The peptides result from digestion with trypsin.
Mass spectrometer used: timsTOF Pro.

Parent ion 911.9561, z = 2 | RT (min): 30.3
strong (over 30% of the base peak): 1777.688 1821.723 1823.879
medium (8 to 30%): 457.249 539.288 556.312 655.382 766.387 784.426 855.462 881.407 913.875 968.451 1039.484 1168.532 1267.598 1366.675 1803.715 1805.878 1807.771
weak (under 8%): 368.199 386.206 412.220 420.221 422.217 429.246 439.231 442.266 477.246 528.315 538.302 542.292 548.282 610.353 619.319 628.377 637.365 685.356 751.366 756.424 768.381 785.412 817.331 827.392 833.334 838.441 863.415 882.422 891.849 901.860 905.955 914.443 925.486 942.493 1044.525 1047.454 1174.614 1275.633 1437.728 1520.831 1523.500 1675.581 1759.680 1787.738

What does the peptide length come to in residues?
Residues: 19.

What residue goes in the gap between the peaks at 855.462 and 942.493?
The two peaks differ by 87.031; this matches serine (S), residue mass 87.032.

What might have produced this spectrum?
  GLNTAVVEASDFAAGTSGR (near certain, 99%)

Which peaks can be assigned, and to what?
1267.598 is y13; 1168.532 is y12; 556.312 is b6; 968.451 is y10; 1039.484 is y11; 655.382 is b7; 457.249 is b5; 539.288 is b6-NH3; 784.426 is b8; 1366.675 is y14; 881.407 is y9; 766.387 is y8; 855.462 is b9; 619.319 is y7; 477.246 is y5; 637.365 is b7-H2O; 439.231 is b5-H2O; 538.302 is b6-H2O; 548.282 is y6; 1275.633 is b13; 528.315 is a6; 429.246 is a5; 942.493 is b10; 838.441 is b9-NH3; 420.221 is y4; 386.206 is b4; 863.415 is y9-H2O; 368.199 is b4-H2O